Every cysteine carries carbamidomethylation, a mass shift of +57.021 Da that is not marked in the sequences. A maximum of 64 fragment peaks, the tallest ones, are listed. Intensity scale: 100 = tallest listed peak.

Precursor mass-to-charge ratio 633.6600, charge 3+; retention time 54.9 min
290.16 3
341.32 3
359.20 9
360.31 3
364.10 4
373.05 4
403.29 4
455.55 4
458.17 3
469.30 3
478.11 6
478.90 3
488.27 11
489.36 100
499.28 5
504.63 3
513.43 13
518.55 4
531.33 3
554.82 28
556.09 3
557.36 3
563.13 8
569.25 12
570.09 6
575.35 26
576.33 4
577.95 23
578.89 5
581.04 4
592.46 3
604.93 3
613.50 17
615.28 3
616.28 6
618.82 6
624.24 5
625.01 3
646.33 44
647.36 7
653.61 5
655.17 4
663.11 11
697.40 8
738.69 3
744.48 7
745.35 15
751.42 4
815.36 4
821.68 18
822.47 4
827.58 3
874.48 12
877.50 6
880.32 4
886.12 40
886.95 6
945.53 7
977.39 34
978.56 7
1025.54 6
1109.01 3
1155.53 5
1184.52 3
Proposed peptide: KENSREPLAEVASESPR
Match confidence: 99%
PTMs: none; Monoisotopic mass: 1897.9494 Da; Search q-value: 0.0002; Stretches of unproven order: N3-R5, P7-L8, S15-R17
Explained peaks: 646.33: y6; 886.12: y16^2+; 575.35: y5; 577.95: b10^2+; 821.68: y15^2+; 745.35: y7; 513.43: b9^2+; 874.48: y8; 663.11: b12^2+; 488.27: y4; 359.20: y3; 697.40: b13-H2O^2+; 945.53: y9; 744.48: b6; 647.36: y6 isotope; 1025.54: b9; 576.33: y5 isotope; 615.28: b5; 341.32: y3-H2O; 360.31: y3 isotope; 557.36: y5-H2O

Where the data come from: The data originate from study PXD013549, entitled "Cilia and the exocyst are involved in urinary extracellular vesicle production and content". Species sampled: Canis lupus familiaris. The sample: strain: MDCK; material: extracellular vesicles from conditioned medium; medium: MEM with 5% exosome-depleted FBS; extract: ultracentrifugation pellet, tryptic digest. The digesting enzyme was trypsin. Instrument | LTQ Orbitrap Elite. Expect fragment mass errors of up to 0.5 m/z.